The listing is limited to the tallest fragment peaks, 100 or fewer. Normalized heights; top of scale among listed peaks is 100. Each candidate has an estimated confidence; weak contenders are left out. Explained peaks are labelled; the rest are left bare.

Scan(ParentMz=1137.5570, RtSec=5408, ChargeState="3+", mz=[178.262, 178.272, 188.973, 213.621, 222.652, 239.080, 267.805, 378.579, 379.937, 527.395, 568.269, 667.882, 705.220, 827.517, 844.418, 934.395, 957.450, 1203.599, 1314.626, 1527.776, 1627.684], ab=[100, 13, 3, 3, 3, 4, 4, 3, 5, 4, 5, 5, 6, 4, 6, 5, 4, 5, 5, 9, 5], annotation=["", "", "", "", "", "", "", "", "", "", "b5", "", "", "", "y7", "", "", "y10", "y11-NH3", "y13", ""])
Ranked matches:
  [Gln->pyro-Glu]-QQLQSPFEGQEIPM[Oxidation]TGIPVQPVYPYPQDPK | 60%

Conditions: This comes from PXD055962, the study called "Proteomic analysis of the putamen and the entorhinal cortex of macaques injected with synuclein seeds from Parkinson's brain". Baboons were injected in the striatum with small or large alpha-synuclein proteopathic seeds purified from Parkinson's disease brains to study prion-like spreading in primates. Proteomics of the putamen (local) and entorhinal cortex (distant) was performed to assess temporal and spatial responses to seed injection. Experimental condition: organism: Papio (baboon). Cleaved with trypsin. The measurements used Orbitrap Fusion Lumos as the mass spectrometer and HCD for fragmentation.